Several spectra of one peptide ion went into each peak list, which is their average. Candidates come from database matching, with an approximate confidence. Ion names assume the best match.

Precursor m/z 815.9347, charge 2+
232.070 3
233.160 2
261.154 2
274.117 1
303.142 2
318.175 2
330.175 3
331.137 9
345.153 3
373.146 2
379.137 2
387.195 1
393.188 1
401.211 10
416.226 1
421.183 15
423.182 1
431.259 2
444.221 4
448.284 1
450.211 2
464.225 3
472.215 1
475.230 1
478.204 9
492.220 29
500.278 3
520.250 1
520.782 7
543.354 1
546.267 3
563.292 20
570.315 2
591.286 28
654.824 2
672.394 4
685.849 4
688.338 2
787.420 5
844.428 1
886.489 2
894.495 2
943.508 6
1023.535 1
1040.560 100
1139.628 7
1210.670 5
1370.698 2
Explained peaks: 232.070: int(C[Carbamidomethyl]A), 233.160: a(2), 261.154: b(2), 274.117: int(LC[Carbamidomethyl]), 331.137: int(C[Carbamidomethyl]AV), 345.153: int(LC[Carbamidomethyl]A), 393.188: a(3), 421.183: b(3), 444.221: int(LC[Carbamidomethyl]AV), 464.225: a(4), 492.220: b(4), 520.782: y(10)++, 543.354: y(5), 563.292: a(5), 570.315: y(11)++, 591.286: b(5), 672.394: y(6), 685.849: y(13)++, 688.338: b(6), 787.420: y(7), 844.428: b(8), 886.489: y(8), 943.508: y(9), 1023.535: y(10)-NH3, 1040.560: y(10), 1139.628: y(11), 1210.670: y(12), 1370.698: y(13)
Leading candidate: FLC[Carbamidomethyl]AVPGVDEAALLR, 99%
Mods: carbamidomethylation on C3
Formula: C73H119N19O21S
Calculated monoisotopic mass: 1629.8549 Da
Bond coverage: 9 of 14

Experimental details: The analysed material came from Zea mays. Fragmentation was done with CID.